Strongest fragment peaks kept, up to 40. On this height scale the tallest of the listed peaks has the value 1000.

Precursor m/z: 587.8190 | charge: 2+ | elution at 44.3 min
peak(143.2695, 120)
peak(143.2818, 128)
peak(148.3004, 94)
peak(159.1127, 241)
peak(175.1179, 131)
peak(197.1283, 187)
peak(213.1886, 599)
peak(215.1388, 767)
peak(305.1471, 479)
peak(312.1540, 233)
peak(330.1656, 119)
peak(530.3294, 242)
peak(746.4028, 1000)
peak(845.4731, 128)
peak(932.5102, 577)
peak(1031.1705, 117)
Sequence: ELSVSELLER 0.99
Formula: C50H87N13O19 | Theoretical neutral mass: 1173.6241 Da | Share of listed intensity explained: 62% | Bond coverage: 5 of 9
Peak assignments: 746.4028 y6, 215.1388 a2, 932.5102 y8, 530.3294 y4, 312.1540 b3-H2O, 175.1179 y1, 845.4731 y7, 330.1656 b3

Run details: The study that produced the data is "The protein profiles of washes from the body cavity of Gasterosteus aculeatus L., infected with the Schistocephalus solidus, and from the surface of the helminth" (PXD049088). Species listed for the study: Gasterosteus aculeatus and Schistocephalus solidus. Enzyme: trypsin. MS used: Q Exactive HF-X.